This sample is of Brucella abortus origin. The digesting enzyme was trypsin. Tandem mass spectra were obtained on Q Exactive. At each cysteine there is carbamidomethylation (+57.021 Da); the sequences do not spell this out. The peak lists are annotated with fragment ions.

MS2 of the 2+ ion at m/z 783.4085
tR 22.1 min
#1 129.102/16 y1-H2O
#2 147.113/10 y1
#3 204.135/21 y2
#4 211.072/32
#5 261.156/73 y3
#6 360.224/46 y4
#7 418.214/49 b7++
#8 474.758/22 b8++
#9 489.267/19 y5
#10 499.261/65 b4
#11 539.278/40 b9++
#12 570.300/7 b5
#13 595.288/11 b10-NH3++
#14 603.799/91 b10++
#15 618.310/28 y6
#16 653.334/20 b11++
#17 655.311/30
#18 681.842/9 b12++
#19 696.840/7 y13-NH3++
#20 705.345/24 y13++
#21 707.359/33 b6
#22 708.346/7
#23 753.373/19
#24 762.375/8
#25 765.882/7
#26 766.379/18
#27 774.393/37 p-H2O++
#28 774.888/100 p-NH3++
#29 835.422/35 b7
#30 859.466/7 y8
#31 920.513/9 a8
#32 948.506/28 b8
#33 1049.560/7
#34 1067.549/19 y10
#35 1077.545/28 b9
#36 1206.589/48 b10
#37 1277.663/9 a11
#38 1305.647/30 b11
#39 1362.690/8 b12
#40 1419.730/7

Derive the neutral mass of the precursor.
1564.802 Da, which is the difference m/z − 1.00728 multiplied by 2.

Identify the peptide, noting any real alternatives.
RLNDAHQIEEVGGK [99%]

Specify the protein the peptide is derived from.
Ketol-acid reductoisomerase (NADP(+)) (ilvC, Q57CC7), residues 307 to 320.

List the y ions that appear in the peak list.
y1, y2, y3, y4, y5, y6, y8, y10 and y13.